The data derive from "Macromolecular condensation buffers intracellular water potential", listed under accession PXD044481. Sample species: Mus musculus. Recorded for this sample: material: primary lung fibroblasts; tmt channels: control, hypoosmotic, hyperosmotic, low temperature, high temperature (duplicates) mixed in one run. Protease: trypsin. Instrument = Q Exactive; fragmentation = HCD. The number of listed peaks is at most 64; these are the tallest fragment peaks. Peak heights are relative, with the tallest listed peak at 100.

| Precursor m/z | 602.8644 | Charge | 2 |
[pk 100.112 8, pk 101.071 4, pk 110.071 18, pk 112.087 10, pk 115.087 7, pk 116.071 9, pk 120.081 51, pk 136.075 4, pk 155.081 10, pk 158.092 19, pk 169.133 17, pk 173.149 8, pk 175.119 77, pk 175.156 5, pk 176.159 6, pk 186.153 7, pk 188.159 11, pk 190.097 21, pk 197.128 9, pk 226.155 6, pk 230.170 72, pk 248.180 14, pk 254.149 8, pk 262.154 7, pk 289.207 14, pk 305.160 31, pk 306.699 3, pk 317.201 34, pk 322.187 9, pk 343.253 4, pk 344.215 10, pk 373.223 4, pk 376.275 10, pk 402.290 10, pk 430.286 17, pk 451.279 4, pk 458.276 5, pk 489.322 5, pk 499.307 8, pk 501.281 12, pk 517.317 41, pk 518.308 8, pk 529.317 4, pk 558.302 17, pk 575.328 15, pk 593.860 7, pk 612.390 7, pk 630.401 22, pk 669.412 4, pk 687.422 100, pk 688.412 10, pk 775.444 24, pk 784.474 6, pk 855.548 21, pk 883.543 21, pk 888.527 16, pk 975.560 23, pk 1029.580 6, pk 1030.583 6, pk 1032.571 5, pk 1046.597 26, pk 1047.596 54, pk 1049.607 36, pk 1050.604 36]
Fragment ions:
  175.119 y1 +R
  322.187 y2 +F
  518.308 y4 +PV
  575.328 y5 +G
  688.412 y6 +L
  775.444 y7 +S
  888.527 y8 +L
  317.201 b1 +[+229.1629]-S
  430.286 b2 +L
  517.317 b3 +S
  630.401 b4 +L
  687.422 b5 +G
  784.474 b6 +P
  883.543 b7 +V
  158.092 y1-NH3
  305.160 y2-NH3
  501.281 y4-NH3
  558.302 y5-NH3
  499.307 b3-H2O
  612.390 b4-H2O
  669.412 b5-H2O
  289.207 a1
  402.290 a2
  489.322 a3
  855.548 a7
  593.860 p-H2O^2
  155.081 internal-GP
  169.133 internal-PV-CO
  197.128 internal-PV
  254.149 internal-GPV
  112.087 immonium R-NH3
  120.081 immonium F
  230.170 tag ion
Assignment: [+229.1629]-SLSLGPVFR (99%)
Mods: a TMT 6/10/11-plex tag on the N-terminus; Molecular formula: C53[13C]4H94N13[15N]O14; Matched intensity: 66%; Cleavages seen: 8 of 8; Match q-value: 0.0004; Species: Mus musculus; Precursor neutral mass: 1203.714 Da; Residues whose order the peaks leave open: none